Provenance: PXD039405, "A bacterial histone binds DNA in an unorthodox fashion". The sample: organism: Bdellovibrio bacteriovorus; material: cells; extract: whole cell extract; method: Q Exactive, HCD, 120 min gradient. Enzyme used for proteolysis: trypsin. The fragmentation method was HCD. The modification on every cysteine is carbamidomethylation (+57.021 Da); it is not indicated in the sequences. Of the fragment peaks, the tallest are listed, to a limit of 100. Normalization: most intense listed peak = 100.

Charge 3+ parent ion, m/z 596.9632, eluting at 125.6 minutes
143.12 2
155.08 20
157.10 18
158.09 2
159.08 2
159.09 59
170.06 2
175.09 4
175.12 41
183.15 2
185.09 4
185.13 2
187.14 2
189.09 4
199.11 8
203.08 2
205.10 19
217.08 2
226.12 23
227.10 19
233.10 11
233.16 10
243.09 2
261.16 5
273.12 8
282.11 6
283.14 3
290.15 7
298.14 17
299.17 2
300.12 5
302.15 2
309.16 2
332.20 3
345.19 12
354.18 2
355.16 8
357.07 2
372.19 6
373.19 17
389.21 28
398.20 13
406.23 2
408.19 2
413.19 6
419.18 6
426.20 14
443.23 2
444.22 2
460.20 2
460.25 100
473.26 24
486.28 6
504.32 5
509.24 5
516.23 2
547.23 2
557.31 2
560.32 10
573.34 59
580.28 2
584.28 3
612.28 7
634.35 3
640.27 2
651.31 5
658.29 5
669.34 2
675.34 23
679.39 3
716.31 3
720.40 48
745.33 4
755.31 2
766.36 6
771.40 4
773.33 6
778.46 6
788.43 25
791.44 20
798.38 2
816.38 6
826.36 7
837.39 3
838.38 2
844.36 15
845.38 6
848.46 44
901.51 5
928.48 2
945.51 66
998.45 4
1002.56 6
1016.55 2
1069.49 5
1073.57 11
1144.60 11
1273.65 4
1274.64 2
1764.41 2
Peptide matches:
1. TMWPEAGAPGAFIAVDR | very strong
Modifications: none
Chemical formula: C81H121N21O23S
Theoretical neutral mass: 1787.8665 Da
Explained intensity: 75%
Source protein: EF-hand domain-containing protein (B9G79_05675, A0A1Z3N6J7)
Measured neutral mass: 1787.868 Da
Order taken from the database: T1-M2
Fragment assignments:
m/z 175.12: y1
m/z 290.15: y2
m/z 389.21: y3
m/z 460.25: y4
m/z 573.34: y5
m/z 720.40: y6
m/z 791.44: y7
m/z 848.46: y8
m/z 945.51: y9
m/z 473.26: y9^2
m/z 1016.55: y10
m/z 1073.57: y11
m/z 1144.60: y12
m/z 1273.65: y13
m/z 233.10: b2
m/z 419.18: b3
m/z 516.23: b4
m/z 716.31: b6
m/z 773.33: b7
m/z 844.36: b8
m/z 998.45: b10
m/z 1069.49: b11
m/z 158.09: y1-NH3
m/z 273.12: y2-NH3
m/z 372.19: y3-NH3
m/z 443.23: y4-NH3
m/z 928.48: y9-NH3
m/z 755.31: b7-H2O
m/z 826.36: b8-H2O
m/z 205.10: a2
m/z 745.33: a7
m/z 155.08: int(PG)
m/z 185.13: int(IA)
m/z 199.11: int(PE-CO)
m/z 226.12: int(GAP)
m/z 227.10: int(PE)
m/z 233.16: int(FI-CO)
m/z 261.16: int(FI)
m/z 283.14: int(GAPG)
m/z 298.14: int(PEA)
m/z 332.20: int(AFI)
m/z 355.16: int(PEAG)
m/z 373.19: int(PGAF)
m/z 413.19: int(WPE)
m/z 426.20: int(PEAGA)
m/z 557.31: int(PGAFIA)
m/z 159.09: imm. W